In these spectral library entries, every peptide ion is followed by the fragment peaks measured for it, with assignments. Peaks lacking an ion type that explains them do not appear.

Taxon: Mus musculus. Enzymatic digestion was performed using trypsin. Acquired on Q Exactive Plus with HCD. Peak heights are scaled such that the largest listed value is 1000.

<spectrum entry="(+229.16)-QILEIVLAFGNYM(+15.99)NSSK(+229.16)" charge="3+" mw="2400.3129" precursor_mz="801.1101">
<mass_to_charge>120.0806 136.0752 157.1328 172.0708 185.1273 185.1640 191.1170 205.0963 213.1587 219.1118 230.1692 250.1173 262.0842 278.1125 311.1044 319.1387 330.2322 335.1336 358.2271 376.2740 443.3159 463.3022 471.3109 532.3267 550.3376 584.3944 646.3696 647.3530 664.3796 685.4415 713.4361 747.4159 798.5244 811.4138 826.5194 897.5927 910.4780 925.5870 974.4761 1024.5212 1038.6705 1081.5417 1109.7078 1145.5386 1228.6121</mass_to_charge>
<intensity>362 223 26 35 30 37 58 38 50 71 332 39 31 26 39 69 43 41 198 286 40 523 211 32 283 196 37 80 385 54 1000 210 48 96 866 27 82 618 31 46 156 106 119 39 45</intensity>
<assignment>"Imm-F" "Imm-Y" "int LA-CO" "int GN" "int LA" "int IV-CO" "int AF-CO" "int FG" "int IV" "int AF" "intact tag" "int NY-CO" "int M(+15.99)N" "int NY" "int YM(+15.99)" "int FGN" "a1" "int GNY" "b1" "y1" "a2" "y2" "b2" "y3-H2O" "y3" "b3" "y4-H2O" "y4-NH3" "y4" "a4" "b4" "y5-CH4SO" "a5" "y5" "b5" "a6" "y6-CH4SO" "b6" "y6" "y7-CH4SO" "b7" "y8-CH4SO" "b8" "y8" "y9-CH4SO"</assignment>
</spectrum>
Estimated confidence: near certain, 99%

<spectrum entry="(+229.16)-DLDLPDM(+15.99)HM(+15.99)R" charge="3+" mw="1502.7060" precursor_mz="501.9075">
<mass_to_charge>110.0714 158.0919 175.1185 230.1696 258.1554 271.6280 303.6273 322.1530 345.1962 377.6678 395.2142 409.6662 430.2815 458.2802 459.2121 542.2488 573.3068 657.2744 658.3926 686.3908 754.3278 898.4698</mass_to_charge>
<intensity>137 38 184 437 73 53 39 33 170 134 69 56 37 139 43 78 1000 90 40 127 86 45</intensity>
<assignment>"Imm-H" "y1-NH3" "y1" "intact tag" "y2-CH4SO" "y4-CH4SO 2+" "y4 2+" "y2" "b1" "y6-CH4SO 2+" "y3-CH4SO" "y6 2+" "a2" "b2" "y3" "y4-CH4SO" "b3" "y5-CH4SO" "a4" "b4" "y6-CH4SO" "b6"</assignment>
</spectrum>
Estimated confidence: near certain, 99%

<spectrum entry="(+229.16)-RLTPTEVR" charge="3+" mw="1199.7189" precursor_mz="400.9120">
<mass_to_charge>102.0552 112.0870 158.0918 175.1183 193.6385 230.1692 257.1598 274.1861 291.6984 300.7037 301.1675 328.1493 394.9088 403.2287 455.2694 464.2746 482.3264 504.2758 583.3741 601.3279</mass_to_charge>
<intensity>100 145 221 891 327 731 94 1000 79 89 186 98 86 101 90 414 283 320 229 374</intensity>
<assignment>"Imm-E" "Imm-R-NH3" "y1-NH3" "y1" "b1 2+" "intact tag" "y2-NH3" "y2" "b3-H2O 2+" "b3 2+" "y5 2+" "int PTE" "p-H2O 3+" "y3" "b6-H2O 2+" "b6 2+" "b2-NH3" "y4" "b3-NH3" "y5"</assignment>
</spectrum>
Estimated confidence: near certain, 99%